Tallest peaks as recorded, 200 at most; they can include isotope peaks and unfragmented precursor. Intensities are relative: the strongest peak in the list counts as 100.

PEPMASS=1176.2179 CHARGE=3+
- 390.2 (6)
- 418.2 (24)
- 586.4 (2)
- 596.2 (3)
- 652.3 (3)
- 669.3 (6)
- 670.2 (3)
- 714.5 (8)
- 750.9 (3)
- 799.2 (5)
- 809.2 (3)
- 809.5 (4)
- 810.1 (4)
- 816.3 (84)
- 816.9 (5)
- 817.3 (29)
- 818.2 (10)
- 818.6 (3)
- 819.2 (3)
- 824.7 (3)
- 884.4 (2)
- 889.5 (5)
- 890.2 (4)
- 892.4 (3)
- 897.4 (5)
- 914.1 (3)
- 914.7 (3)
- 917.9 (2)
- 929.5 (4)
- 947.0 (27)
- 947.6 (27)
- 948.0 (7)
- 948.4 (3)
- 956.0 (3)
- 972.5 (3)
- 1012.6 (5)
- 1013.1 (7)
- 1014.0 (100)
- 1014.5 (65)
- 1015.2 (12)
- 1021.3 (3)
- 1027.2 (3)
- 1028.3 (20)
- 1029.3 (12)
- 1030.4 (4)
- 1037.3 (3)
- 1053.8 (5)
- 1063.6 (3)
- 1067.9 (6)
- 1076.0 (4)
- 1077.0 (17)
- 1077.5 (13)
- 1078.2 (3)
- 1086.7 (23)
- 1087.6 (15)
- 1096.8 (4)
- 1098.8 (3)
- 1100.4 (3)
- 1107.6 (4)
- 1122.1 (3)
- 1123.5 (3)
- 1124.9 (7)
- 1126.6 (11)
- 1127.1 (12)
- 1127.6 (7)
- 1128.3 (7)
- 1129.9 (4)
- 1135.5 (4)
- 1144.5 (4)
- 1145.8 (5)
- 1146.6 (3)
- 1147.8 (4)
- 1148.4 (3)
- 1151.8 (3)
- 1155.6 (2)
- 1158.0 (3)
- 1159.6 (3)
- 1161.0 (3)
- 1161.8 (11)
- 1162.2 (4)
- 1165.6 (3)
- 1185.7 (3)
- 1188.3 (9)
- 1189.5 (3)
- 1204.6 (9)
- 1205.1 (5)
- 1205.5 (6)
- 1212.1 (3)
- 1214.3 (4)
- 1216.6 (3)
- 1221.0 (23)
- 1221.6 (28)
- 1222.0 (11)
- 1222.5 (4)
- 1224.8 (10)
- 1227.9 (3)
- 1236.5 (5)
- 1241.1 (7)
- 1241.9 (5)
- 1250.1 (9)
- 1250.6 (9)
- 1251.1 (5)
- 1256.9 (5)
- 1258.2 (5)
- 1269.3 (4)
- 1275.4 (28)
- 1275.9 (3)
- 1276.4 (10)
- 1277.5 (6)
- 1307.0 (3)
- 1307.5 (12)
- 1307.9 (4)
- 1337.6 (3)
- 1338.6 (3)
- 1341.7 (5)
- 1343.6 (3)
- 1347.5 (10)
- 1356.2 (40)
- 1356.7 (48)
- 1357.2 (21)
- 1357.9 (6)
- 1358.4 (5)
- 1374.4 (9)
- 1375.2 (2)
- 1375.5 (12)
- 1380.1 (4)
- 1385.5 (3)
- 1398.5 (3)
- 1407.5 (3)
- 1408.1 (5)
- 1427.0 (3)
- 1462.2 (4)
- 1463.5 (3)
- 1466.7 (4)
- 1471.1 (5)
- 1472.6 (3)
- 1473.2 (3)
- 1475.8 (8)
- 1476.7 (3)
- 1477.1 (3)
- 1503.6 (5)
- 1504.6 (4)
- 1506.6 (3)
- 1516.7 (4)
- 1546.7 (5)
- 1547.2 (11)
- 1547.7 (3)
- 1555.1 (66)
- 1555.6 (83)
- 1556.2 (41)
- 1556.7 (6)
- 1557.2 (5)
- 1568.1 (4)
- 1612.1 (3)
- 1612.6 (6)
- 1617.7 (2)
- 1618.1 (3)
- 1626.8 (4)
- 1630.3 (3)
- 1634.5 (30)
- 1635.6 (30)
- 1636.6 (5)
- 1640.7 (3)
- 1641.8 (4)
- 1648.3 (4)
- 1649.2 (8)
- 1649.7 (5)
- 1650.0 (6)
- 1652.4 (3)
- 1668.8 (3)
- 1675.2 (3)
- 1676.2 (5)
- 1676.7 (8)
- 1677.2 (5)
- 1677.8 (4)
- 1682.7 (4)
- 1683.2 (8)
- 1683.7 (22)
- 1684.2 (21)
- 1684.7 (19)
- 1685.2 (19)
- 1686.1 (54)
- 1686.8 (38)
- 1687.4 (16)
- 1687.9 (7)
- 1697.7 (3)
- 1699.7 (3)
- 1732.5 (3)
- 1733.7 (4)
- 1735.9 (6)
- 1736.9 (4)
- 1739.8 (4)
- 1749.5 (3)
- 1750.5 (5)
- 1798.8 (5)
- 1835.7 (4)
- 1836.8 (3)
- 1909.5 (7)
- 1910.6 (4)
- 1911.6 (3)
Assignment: (+304.21)-LPAQTVGDVK(+304.21)C(+57.02)DMEVSC(+57.02)PDGYTC(+57.02)C(+57.02)R, probability 0.99
PTMs: a TMTpro tag on the N-terminus, a TMTpro tag on K10, carbamidomethylation on C11, carbamidomethylation on C17, carbamidomethylation on C23 and carbamidomethylation on C24 | Elemental formula: C133[13C]14H238N36[15N]4O49S5 | Monoisotopic mass: 3525.6316 Da | Mass error: +0.1 ppm | Explained intensity: 30% | Cleavages seen: 16 of 24 | Measured neutral mass: 3525.632 Da | Residues whose order the peaks leave open: P2-A3, T5-V6, G7-D8, V9-K10, P18-D19, G20-Y21, T22-C24
Fragment ions: 596.2 -> y(4), 816.3 -> y(6) +GY, 1028.3 -> y(8) +PD, 1188.3 -> y(9) +C(+57.02), 1275.4 -> y(10) +S, 1374.4 -> y(11) +V, 1503.6 -> y(12) +E, 1634.5 -> y(13) +M, 1749.5 -> y(14) +D, 1909.5 -> y(15) +C(+57.02), 1221.0 -> y(17)++ +VK(+304.21), 1307.5 -> y(19)++ +GD, 1555.6 -> y(24)++, 418.2 -> b(1) +(+304.21)-L, 586.4 -> b(3) +PA, 714.5 -> b(4) +Q, 1086.7 -> b(8), 947.0 -> b(12)++, 1077.0 -> b(14)++ +ME, 1127.1 -> b(15)++ +V, 1250.1 -> b(17)++ +SC(+57.02), 1356.2 -> b(19)++ +PD, 1676.7 -> b(24)++, 1375.5 -> b(20)-H2O++, 1029.3 -> y(8) 13C, 1087.6 -> b(8) 13C, 1189.5 -> y(9) 13C, 1504.6 -> y(12) 13C, 1635.6 -> y(13) 13C, 1910.6 -> y(15) 13C

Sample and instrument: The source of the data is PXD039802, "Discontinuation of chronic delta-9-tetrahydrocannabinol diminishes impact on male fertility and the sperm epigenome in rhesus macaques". The sample under study is from Macaca mulatta. Recorded for this sample: run type: fraction series; material: seminal fluid; mixed conditions: pre-THC, moderate THC, heavy THC and post-discontinuation samples plus pooled reference. Protein cleavage by trypsin. The instrument in this experiment was Orbitrap Fusion. Expect fragment mass errors of up to 0.5 m/z.